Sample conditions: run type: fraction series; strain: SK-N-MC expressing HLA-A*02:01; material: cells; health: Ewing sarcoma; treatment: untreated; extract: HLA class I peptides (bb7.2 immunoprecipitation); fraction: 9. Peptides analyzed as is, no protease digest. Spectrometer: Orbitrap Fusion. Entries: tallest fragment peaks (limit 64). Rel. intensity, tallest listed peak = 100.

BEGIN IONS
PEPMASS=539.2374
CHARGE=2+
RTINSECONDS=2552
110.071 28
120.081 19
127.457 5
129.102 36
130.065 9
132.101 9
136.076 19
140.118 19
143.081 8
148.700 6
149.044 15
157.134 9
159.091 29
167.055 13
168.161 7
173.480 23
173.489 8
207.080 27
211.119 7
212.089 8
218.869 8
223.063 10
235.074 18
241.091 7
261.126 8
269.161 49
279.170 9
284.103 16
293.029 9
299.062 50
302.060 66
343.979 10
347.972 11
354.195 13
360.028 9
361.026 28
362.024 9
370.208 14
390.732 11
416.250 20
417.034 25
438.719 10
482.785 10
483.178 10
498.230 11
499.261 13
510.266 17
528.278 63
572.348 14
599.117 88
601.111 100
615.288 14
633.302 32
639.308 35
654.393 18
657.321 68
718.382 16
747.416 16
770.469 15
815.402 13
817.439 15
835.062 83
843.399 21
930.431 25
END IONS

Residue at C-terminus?
That is leucine or isoleucine (L/I).

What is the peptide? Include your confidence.
1. M(ox)SWEGTTHL	0.99

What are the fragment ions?
110.071 (imm. H); 132.101 (y1); 159.091 (imm. W); 207.080 (a2); 235.074 (b2); 269.161 (y2); 370.208 (y3); 510.266 (y5-H2O); 528.278 (y5); 639.308 (y6-H2O); 657.321 (y6); 843.399 (y7); 930.431 (y8)